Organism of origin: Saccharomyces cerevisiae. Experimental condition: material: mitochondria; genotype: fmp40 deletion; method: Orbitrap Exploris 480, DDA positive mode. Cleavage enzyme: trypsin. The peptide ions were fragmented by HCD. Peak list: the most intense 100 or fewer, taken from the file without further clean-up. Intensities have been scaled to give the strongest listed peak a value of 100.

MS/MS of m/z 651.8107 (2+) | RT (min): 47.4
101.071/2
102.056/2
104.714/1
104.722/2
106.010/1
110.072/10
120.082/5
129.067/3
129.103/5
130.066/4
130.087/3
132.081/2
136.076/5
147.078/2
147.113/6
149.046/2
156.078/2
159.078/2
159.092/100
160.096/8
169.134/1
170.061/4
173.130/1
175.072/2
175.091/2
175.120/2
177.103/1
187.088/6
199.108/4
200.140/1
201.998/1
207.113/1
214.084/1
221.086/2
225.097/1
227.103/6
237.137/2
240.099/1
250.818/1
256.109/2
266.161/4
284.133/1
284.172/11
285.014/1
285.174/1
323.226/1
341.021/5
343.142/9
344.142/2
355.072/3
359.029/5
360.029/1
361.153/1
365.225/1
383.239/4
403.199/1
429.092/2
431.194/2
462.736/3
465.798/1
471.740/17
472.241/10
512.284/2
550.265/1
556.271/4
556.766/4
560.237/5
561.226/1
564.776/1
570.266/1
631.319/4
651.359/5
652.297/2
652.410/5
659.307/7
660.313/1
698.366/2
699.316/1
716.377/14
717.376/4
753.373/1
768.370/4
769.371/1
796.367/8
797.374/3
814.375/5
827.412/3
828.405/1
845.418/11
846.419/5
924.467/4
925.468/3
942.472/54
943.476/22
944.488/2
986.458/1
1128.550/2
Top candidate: SSWPEGFEVHK [very high]
Molecular formula: C60H83N15O18
Share of listed intensity explained: 74%
Bond coverage: 8 of 10
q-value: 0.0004
Species: Saccharomyces cerevisiae
Measured neutral mass: 1301.607 Da
Cleavage: one end was not made by the enzyme
Assigned peaks:
m/z 102.06: immonium E
m/z 110.07: immonium H
m/z 120.08: immonium F
m/z 129.10: y1-H2O
m/z 130.09: y1-NH3
m/z 147.08: a2
m/z 147.11: y1
m/z 159.09: immonium W
m/z 160.10: immonium W iso1
m/z 175.07: b2
m/z 199.11: internal PE-CO
m/z 227.10: internal PE
m/z 237.14: internal VH
m/z 266.16: y2-H2O
m/z 284.17: y2
m/z 285.17: y2 iso1
m/z 343.14: b3-H2O
m/z 344.14: b3-H2O iso1
m/z 361.15: b3
m/z 383.24: y3
m/z 431.19: internal PEGF
m/z 462.74: y8-H2O++
m/z 471.74: y8++
m/z 472.24: y8++ iso1
m/z 512.28: y4
m/z 556.27: y9-NH3++
m/z 560.24: internal PEGFE
m/z 564.78: y9++
m/z 659.31: internal PEGFEV
m/z 660.31: internal PEGFEV iso1
m/z 698.37: y6-H2O
m/z 716.38: y6
m/z 717.38: y6 iso1
m/z 827.41: y7-H2O
m/z 845.42: y7
m/z 846.42: y7 iso1
m/z 924.47: y8-H2O
m/z 925.47: y8-H2O iso1
m/z 942.47: y8
m/z 943.48: y8 iso1
m/z 1128.55: y9